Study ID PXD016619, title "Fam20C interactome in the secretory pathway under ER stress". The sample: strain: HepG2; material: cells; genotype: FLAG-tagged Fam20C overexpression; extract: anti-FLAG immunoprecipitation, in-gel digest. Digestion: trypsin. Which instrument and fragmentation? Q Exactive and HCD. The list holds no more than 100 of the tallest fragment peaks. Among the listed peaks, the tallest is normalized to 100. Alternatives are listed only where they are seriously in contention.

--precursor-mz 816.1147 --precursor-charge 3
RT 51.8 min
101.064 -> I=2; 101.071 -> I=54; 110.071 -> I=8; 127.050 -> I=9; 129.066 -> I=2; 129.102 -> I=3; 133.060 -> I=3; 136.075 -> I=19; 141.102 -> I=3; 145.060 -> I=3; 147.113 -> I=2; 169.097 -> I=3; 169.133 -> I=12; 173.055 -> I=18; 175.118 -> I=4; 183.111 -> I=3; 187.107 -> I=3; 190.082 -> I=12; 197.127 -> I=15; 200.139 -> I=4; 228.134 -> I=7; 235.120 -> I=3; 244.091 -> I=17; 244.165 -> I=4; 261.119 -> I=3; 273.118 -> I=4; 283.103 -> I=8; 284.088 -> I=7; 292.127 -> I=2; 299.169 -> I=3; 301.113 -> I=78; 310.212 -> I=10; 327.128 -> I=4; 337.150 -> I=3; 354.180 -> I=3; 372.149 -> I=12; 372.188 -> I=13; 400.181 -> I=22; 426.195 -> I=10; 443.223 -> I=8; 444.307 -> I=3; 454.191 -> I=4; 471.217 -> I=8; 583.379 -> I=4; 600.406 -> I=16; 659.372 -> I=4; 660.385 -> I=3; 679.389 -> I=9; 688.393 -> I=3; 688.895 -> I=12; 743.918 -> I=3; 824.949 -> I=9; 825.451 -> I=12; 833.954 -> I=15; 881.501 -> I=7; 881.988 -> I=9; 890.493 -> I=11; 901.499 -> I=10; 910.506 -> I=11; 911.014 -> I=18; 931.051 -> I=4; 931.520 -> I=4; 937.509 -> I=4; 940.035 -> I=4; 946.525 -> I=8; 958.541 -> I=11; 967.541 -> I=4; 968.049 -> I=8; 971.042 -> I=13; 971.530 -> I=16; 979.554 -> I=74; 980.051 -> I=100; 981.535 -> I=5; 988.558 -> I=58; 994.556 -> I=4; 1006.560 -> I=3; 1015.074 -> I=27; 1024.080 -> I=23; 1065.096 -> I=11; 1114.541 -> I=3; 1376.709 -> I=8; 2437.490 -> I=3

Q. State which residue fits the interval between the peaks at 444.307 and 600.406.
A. A difference of 156.099 is observed; it matches arginine (R), residue mass 156.101.

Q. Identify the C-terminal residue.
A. Arginine (R).

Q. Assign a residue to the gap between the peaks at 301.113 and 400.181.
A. The spacing of 99.068 matches valine (V), whose residue mass is 99.068.

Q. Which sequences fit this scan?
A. GDQVAPVLYQPHLEALDRRLR
Certainty: 99%

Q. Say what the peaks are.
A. y16-NH3++ at 980.051, b3 at 301.113, y16-H2O++ at 979.554, y16++ at 988.558, imm(Q) at 101.071, y17-H2O++ at 1015.074, y17++ at 1024.080, b4 at 400.181, imm(Y) at 136.075, b2 at 173.055, int DQ at 244.091, y4 at 600.406, int PV at 197.127, y13++ at 833.954, a4 at 372.188, int PV-CO at 169.133, y13-NH3++ at 825.451, y14++ at 890.493, y18-NH3++ at 1065.096, int PVL at 310.212, y11-H2O++ at 679.389, y13-H2O++ at 824.949, y14-NH3++ at 881.988, b3-H2O at 283.103, imm(H) at 110.071, b5 at 471.217, a5 at 443.223, b3-NH3 at 284.088, y14-H2O++ at 881.501, int QV at 228.134, int QV-CO at 200.139, y4-NH3 at 583.379, y15++ at 940.035, y1 at 175.118, a3 at 273.118, b5-NH3 at 454.191, y15-NH3++ at 931.520, y12-NH3++ at 743.918, a2 at 145.060, int PH at 235.120, int AP-CO at 141.102, y3 at 444.307, y11++ at 688.393, int QVA at 299.169, int AP at 169.097, int YQ at 292.127